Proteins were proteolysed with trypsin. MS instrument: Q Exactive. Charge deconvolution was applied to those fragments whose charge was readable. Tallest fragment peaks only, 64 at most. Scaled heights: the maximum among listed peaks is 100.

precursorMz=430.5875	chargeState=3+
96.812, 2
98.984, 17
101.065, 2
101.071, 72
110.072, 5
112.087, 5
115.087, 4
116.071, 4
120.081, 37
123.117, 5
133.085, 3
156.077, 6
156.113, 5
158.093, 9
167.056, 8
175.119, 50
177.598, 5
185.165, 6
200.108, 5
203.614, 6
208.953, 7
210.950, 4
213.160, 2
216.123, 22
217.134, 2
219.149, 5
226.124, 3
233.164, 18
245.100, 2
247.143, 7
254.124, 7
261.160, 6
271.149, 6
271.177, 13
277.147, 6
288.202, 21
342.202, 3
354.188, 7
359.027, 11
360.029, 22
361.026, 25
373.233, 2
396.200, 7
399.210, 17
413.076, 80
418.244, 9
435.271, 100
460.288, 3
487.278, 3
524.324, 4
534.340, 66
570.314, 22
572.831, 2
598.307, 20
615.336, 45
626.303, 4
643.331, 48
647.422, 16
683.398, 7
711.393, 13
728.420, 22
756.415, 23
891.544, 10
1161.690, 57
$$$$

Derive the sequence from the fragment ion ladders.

The neutral mass of the precursor (m/z 430.5875, 3+) is 1288.741 Da.

The y ladder begins at 19.018 (water plus a proton) and is read from the C-terminus:
y1 175.119: +156.101 = R
y2 288.202: +113.083 = L/I
y3 435.271: +147.069 = F
y4 534.340: +99.069 = V
y5 647.422: +113.082 = L/I
y7 891.544: +244.122 = a gap consistent with F + P, or L/I + M
y9 1161.690: +270.146 = a gap consistent with N + R
Gap between the last y ion and the whole peptide (MH+): 128.06 = A with the terminal +57.02

b ions, from the N-terminus, starting at a proton (1.007):
b(n) 399.210: +398.203 = residues not identified by this step
b(n) 643.331: +244.121 = a gap consistent with F + P, or L/I + M
b(n) 756.415: +113.084 = L/I

What the steps support is [+57.0215]-A[270.146 Da][244.121 Da]LVFLR; they leave the rest open. L stands for leucine or isoleucine, which have the same mass.

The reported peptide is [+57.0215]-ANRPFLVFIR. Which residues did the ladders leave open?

NR accounts for the 270.146 gap (calc. 270.144).
PF accounts for the 244.121 gap (calc. 244.121).
Its calculated mass is 1288.740 Da, and the precursor gives 1288.741.

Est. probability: 85%
Matched peaks:
y1	175.119
y2	288.202
y3	435.271
y4	534.340
y5	647.422
y7	891.544
y8++	524.324
y9	1161.690
b3	399.210
b3++	200.108
b5	643.331
b6	756.415
y1-NH3	158.093
y2-NH3	271.177
y3-NH3	418.244
y9-NH3++	572.831
b5-NH3	626.303
a1	101.071
a5	615.336
a6	728.420
int. LV-CO	185.165
int. LV	213.160
int. VF-CO	219.149
int. FL-CO	233.164
int. VF	247.143
int. FL	261.160
int. NR	271.149
imm. R-NH3	112.087
imm. F	120.081